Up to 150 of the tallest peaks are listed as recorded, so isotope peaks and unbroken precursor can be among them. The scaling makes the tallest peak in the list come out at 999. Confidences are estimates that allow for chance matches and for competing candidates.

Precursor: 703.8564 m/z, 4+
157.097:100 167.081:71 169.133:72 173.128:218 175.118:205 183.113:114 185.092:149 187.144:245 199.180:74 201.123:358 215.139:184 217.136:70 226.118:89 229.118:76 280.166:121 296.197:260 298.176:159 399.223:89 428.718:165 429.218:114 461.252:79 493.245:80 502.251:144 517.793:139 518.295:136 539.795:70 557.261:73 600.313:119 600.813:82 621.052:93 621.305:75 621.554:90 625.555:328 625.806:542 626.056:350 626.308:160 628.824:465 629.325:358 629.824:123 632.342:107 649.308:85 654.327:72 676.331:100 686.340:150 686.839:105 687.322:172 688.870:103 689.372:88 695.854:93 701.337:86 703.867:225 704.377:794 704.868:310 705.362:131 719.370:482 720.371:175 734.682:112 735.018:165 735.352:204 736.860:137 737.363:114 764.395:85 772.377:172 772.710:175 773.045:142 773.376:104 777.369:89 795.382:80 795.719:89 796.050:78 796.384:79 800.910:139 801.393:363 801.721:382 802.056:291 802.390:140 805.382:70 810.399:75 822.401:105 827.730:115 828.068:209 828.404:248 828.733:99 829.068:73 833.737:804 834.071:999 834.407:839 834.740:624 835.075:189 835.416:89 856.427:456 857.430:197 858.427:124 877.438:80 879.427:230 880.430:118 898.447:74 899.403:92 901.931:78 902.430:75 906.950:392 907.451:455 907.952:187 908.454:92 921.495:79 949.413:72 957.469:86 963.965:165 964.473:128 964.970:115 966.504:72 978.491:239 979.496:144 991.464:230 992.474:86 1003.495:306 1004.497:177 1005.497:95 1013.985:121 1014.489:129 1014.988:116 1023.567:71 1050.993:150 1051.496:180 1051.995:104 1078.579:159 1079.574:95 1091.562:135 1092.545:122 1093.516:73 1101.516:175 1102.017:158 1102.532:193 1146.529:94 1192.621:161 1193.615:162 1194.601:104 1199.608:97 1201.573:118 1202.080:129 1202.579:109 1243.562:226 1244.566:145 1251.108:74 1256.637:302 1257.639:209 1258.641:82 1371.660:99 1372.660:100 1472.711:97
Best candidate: LSIPSLTC(+71.04)NPDKTDGPVFHSNTLER
Posterior probability: 90%
Modifications: propionamide on C8
Matched intensity: 66%
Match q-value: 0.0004
Neutral mass: 2811.396 Da
Residues whose order the peaks leave open: L1-S2, P10-D11, P16-V17, N21-E24
Ion assignments: 834.07 = y22(3+) M+1, 834.41 = y22(3+) M+2, 833.74 = y22(3+), 834.74 = y22(3+) M+3, 625.81 = y22(4+) M+1, 719.37 = y6, 628.82 = y11(2+), 856.43 = y7, 907.45 = y16(2+) M+1, 906.95 = y16(2+), 801.72 = y21(3+) M+1, 801.39 = y21(3+), 629.33 = y11(2+) M+1, 201.12 = b2, 626.06 = y22(4+) M+2, 625.56 = y22(4+), 1003.50 = y8, 1256.64 = y11, 802.06 = y21(3+) M+2, 296.20 = b3-18, 187.14 = internal-LT-28, 173.13 = a2, 1257.64 = y11 M+1, 175.12 = y1, 735.35 = y19(3+) M+2, 857.43 = y7 M+1, 907.95 = y16(2+) M+2, 215.14 = internal-LT, 1051.50 = y18(2+) M+1, 1004.50 = y8 M+1, 772.71 = y20(3+) M+1, 720.37 = y6 M+1, 1101.52 = y19(2+), 772.38 = y20(3+), 428.72 = y7(2+), 963.97 = y17(2+), 735.02 = y19(3+) M+1, 626.31 = y22(4+) M+3, 298.18 = internal-SIP, 1102.02 = y19(2+) M+1, 1050.99 = y18(2+), 686.34 = y12(2+), 185.09 = internal-PS, 502.25 = y8(2+), 773.05 = y20(3+) M+2, 802.39 = y21(3+) M+3, 800.91 = y14(2+), 736.86 = y13(2+), 1202.08 = y21(2+) M+1, 964.47 = y17(2+) M+1, 858.43 = y7 M+2, 629.82 = y11(2+) M+2, 280.17 = internal-SIP-18, 600.31 = y10(2+), 1201.57 = y21(2+), 964.97 = y17(2+) M+2, 737.36 = y13(2+) M+1, 183.11 = b2-18, 429.22 = y7(2+) M+1, 734.68 = y19(3+), 1202.58 = y21(2+) M+2, 632.34 = y5, 686.84 = y12(2+) M+1, 773.38 = y20(3+) M+3, 1052.00 = y18(2+) M+2, 157.10 = internal-PS-28, 1372.66 = y12 M+1, 1371.66 = y12, 1472.71 = y13, 1199.61 = y10, 1005.50 = y8 M+2, 908.45 = y16(2+) M+3, 399.22 = internal-PSLT, 1258.64 = y11 M+2, 600.81 = y10(2+) M+1, 493.25 = y8-18(2+), 557.26 = internal-PDKTD, 167.08 = internal-PS-18

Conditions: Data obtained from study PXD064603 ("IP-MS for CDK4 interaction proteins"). The origin of the sample is Homo sapiens. Sample details: strain: HEK-293T; material: cells; genotype: Flag-CDK4 overexpression; treatment: anti-Flag immunoprecipitation; time: 48 h after transfection; extract: Flag M2-agarose pull-down, SDS-PAGE. The proteins were cleaved with trypsin. For these measurements the instrument was Orbitrap Fusion Lumos and fragmentation was done by HCD.